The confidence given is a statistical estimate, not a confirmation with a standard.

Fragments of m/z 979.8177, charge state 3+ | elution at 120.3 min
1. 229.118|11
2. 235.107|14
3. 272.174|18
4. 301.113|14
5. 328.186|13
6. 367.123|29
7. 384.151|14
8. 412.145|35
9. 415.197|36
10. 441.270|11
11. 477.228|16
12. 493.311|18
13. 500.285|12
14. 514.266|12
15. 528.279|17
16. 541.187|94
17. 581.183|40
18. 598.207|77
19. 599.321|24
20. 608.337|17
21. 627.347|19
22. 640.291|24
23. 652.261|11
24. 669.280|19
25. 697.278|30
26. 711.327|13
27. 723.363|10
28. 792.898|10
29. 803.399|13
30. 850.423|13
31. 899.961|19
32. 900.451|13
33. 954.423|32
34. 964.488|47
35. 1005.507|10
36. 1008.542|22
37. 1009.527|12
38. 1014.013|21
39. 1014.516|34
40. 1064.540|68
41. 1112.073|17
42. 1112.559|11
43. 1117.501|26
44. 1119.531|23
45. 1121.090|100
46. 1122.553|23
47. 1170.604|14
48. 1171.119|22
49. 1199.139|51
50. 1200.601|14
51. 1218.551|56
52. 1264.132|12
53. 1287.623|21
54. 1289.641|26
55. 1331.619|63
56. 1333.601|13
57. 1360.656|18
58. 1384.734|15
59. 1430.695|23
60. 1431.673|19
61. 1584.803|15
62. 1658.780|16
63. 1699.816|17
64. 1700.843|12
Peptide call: [Gln->pyro-Glu]-QEGNEGVLTVEVDAETFKTALDDAFKK - 0.99
Mods: cyclisation to pyroglutamate on the N-terminus; Chemical formula: C129H201N31O47; Precursor error: +0.7 ppm; Bond coverage: 15 of 26; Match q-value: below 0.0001; Species: Bacillus atrophaeus
Annotation:
  229.118 int. VE
  301.113 int. EGN
  328.186 int. VEV
  384.151 a4
  412.145 b4
  493.311 y4
  541.187 b5
  581.183 b6-NH3
  598.207 b6
  608.337 y5
  669.280 a7
  697.278 b7
  723.363 y6
  850.423 y15²⁺
  899.961 y16²⁺
  964.488 y17²⁺
  1005.507 y18-NH3²⁺
  1008.542 y9
  1014.013 y18²⁺
  1014.516 y18²⁺ iso1
  1064.540 y19²⁺
  1112.073 y20-H2O²⁺
  1112.559 y20-NH3²⁺
  1121.090 y20²⁺
  1170.604 y21²⁺
  1199.139 y22²⁺
  1384.734 y12
  1584.803 y14

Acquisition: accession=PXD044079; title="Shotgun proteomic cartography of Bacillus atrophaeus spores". The sample was obtained from Bacillus atrophaeus ATCC 9372. enzyme=trypsin. The mass spectrometer was Q Exactive HF.